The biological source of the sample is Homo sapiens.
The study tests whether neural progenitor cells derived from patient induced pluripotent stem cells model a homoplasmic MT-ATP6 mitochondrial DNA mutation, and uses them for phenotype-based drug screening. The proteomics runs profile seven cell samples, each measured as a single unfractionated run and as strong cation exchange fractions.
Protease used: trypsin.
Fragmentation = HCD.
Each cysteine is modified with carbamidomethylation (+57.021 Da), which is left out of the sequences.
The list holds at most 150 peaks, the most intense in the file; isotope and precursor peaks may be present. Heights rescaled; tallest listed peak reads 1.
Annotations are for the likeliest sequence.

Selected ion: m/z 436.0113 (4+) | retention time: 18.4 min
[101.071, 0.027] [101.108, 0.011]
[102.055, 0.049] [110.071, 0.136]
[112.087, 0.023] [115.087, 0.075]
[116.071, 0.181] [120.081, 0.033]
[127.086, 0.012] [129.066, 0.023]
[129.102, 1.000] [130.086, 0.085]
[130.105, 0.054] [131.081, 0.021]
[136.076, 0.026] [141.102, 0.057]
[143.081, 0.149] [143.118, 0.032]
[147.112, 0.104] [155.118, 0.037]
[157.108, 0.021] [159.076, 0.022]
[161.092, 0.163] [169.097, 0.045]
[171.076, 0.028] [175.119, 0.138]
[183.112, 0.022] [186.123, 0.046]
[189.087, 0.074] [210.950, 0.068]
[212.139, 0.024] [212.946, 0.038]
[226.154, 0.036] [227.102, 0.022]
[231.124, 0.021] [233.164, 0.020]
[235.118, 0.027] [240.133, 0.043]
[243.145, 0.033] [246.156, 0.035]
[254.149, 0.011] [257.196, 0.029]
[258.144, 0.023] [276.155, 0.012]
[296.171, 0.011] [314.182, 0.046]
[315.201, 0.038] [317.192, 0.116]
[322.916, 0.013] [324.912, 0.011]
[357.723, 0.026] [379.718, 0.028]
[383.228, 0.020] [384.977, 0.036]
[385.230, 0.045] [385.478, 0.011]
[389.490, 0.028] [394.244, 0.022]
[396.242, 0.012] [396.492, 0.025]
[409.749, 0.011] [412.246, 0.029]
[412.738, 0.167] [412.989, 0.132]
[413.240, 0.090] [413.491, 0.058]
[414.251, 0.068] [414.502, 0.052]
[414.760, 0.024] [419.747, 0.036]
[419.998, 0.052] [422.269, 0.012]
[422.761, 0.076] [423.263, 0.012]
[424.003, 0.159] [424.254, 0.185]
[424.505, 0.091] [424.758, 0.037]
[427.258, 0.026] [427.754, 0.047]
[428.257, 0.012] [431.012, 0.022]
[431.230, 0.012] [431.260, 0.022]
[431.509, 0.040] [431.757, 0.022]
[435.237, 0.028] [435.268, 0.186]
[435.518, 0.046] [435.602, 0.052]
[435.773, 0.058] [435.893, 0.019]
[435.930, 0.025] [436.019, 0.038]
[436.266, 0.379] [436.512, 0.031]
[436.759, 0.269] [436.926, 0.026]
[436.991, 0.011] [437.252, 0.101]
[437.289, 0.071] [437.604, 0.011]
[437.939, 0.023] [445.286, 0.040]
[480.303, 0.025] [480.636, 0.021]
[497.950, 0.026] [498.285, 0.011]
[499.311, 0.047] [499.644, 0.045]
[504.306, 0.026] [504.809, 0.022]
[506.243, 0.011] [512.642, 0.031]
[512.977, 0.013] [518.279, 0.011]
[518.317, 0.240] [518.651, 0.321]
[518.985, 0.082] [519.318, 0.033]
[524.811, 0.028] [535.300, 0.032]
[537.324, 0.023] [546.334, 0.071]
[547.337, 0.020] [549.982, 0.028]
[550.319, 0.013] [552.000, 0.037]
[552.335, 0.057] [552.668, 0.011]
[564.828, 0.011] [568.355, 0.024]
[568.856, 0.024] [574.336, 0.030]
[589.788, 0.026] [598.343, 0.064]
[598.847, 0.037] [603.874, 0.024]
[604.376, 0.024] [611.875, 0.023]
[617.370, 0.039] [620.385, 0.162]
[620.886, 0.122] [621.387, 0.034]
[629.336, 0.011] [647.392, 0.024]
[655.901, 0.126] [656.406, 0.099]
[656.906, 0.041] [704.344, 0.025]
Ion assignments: 175.119 is y1 +R, 246.156 is y2 +A, 317.192 is y3 +A, 445.286 is y4 +K, 546.334 is y5 +T, 617.370 is y6 +A, 620.385 is y11^2, 655.901 is y12^2 +A, 480.303 is y13^3 +K, 499.311 is y14^3 +G, 518.317 is y15^3 +G, 552.000 is y16^3 +T, 414.251 is y16^4, 189.087 is b2 +ST, 598.343 is b12^2, 157.108 is y1-18, 611.875 is y11-17^2, 647.392 is y12-17^2, 171.076 is b2-18, 161.092 is a2, 431.509 is p-18^4, 431.757 is p-17^4, 243.145 is internal-GGK, 314.182 is internal-GGKA, 101.071 is Q immonium, 101.108 is K immonium, 112.087 is R-17 immonium, 414.502 is y16^4 13C, 480.636 is y13^3 13C, 499.644 is y14^3 13C, 518.651 is y15^3 13C, 518.985 is y15^3 13C2, 519.318 is y15^3 13C3, 547.337 is y5 13C, 552.335 is y16^3 13C, 552.668 is y16^3 13C2, 598.847 is b12^2 13C, 620.886 is y11^2 13C, 621.387 is y11^2 13C2, 656.406 is y12^2 13C, 656.906 is y12^2 13C2
Candidate: STGGKAPRKQLATKAAR
Confidence: 0.99
Next best: none found
Chemical formula: C73H133N27O22
Calculated mass: 1740.0118 Da
Cleavages seen: 12 of 16
Precursor neutral mass: 1740.016 Da
Stretches of unproven order: P7-L11